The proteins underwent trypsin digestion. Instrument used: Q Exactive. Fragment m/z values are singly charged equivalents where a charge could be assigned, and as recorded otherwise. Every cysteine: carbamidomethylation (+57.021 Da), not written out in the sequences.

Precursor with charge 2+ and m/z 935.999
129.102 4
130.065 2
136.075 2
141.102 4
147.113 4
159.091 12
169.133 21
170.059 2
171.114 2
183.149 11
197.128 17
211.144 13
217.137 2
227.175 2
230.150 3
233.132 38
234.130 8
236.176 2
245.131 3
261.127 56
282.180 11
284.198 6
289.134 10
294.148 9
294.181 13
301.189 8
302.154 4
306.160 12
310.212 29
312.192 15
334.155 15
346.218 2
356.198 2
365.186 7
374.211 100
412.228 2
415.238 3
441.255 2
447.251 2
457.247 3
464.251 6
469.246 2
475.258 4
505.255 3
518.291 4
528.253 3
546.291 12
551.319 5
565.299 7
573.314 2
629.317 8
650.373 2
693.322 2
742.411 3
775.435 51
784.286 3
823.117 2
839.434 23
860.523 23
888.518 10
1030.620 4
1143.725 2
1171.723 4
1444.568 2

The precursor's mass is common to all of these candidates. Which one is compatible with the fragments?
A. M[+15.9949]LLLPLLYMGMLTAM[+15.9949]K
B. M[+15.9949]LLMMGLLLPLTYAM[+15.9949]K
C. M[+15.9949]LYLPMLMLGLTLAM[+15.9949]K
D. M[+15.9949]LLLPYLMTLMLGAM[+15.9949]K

It's B: M[+15.9949]LLMMGLLLPLTYAM[+15.9949]K. Compare the matched b and y ions: 5 for A, 8 for B, 4 for C and 5 for D.

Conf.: 99%
Fragment ions: 147.113 [y1] | 294.148 [y2] | 365.186 [y3] | 528.253 [y4] | 839.434 [y7] | 261.127 [b2] | 374.211 [b3] | 505.255 [b4] | 129.102 [y1-H2O] | 230.150 [y2-CH4SO] | 301.189 [y3-CH4SO] | 464.251 [y4-CH4SO] | 565.299 [y5-CH4SO] | 775.435 [y7-CH4SO] | 888.518 [y8-CH4SO] | 197.128 [b2-CH4SO] | 310.212 [b3-CH4SO] | 356.198 [b3-H2O] | 441.255 [b4-CH4SO] | 629.317 [b6-CH4SO] | 233.132 [a2] | 346.218 [a3] | 284.198 [internal-GLL] | 294.181 [internal-PLT-H2O] | 302.154 [internal-MGL] | 312.192 [internal-PLT] | 415.238 [internal-MGLL] | 475.258 [internal-PLTY] | 546.291 [internal-PLTYA] | 136.075 [Imm-Y]